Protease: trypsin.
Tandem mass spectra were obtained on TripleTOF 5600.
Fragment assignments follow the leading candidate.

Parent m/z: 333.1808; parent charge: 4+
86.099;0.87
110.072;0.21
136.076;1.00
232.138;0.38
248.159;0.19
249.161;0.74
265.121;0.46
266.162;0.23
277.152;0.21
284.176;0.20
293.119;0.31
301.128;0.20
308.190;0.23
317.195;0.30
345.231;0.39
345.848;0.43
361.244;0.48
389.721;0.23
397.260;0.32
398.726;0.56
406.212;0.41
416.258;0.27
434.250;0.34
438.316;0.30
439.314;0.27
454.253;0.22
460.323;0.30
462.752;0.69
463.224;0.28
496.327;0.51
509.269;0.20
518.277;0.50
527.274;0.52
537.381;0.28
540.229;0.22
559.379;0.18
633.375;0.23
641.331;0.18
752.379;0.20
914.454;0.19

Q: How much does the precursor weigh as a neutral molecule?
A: Evaluating 4 × (m/z − 1.00728) gives 1328.694 Da.

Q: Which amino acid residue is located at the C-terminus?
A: K (lysine).

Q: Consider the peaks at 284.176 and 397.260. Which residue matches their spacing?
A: The distance between the peaks is 113.084, which fits the residue mass of leucine or isoleucine (L/I), 113.084.

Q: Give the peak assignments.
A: 284.176 = y2, 397.260 = y3, 496.327 = y4, 633.375 = y5, 317.195 = y5²⁺, 398.726 = y6²⁺, 434.250 = y7²⁺, 462.752 = y8²⁺, 527.274 = y9²⁺, 406.212 = y10³⁺, 277.152 = b2, 463.224 = b4, 266.162 = y2-H2O, 518.277 = y9-H2O²⁺, 249.161 = a2, 301.128 = int YH, 86.099 = immonium L/I, 110.072 = immonium H, 136.076 = immonium Y

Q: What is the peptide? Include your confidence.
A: IYEGAYHVLHK (99%)

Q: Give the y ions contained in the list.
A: y2, y3, y4, y5, y6, y7, y8, y9 and y10.

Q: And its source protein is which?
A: Monoglyceride lipase (MGLL, Q99685), residues 263 to 273.